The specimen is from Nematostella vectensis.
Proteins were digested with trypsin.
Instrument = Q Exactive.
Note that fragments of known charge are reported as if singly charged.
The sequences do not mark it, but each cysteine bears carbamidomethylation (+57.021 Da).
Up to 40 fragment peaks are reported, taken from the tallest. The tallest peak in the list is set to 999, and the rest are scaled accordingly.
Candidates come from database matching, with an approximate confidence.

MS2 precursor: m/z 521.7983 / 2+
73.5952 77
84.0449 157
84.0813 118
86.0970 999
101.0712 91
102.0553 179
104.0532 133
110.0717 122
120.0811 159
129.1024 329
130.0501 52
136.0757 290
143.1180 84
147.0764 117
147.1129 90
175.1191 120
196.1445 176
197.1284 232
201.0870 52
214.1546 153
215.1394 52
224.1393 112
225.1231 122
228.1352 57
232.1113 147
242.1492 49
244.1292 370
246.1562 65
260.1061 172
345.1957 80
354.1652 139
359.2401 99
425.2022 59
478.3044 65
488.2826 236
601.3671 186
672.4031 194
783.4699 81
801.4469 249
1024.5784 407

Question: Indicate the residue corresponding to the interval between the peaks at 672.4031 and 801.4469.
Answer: The match is glutamate (E): gap 129.0438, residue mass 129.0426.

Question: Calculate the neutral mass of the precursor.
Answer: Take the m/z, subtract 1.00728, multiply what remains by 2, and you get 1041.582 Da.

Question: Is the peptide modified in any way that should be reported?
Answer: Modifications to report: none.

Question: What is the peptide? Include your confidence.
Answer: QLEAIELAR
Confidence: secure, 99%

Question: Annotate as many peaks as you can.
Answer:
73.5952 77 ?
84.0449 157 Imm-E-H2O
84.0813 118 ?
86.0970 999 Imm-L/I
101.0712 91 a1
102.0553 179 Imm-E
104.0532 133 ?
110.0717 122 ?
120.0811 159 ?
129.1024 329 ?
130.0501 52 ?
136.0757 290 ?
143.1180 84 ?
147.0764 117 ?
147.1129 90 ?
175.1191 120 y1
196.1445 176 ?
197.1284 232 ?
201.0870 52 int. EA
214.1546 153 a2
215.1394 52 ?
224.1393 112 b2-H2O
225.1231 122 b2-NH3
228.1352 57 ?
232.1113 147 ?
242.1492 49 b2
244.1292 370 ?
246.1562 65 y2
260.1061 172 ?
345.1957 80 ?
354.1652 139 b3-NH3
359.2401 99 y3
425.2022 59 b4-NH3
478.3044 65 ?
488.2826 236 y4
601.3671 186 y5
672.4031 194 y6
783.4699 81 ?
801.4469 249 y7
1024.5784 407 ?

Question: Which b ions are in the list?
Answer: b2.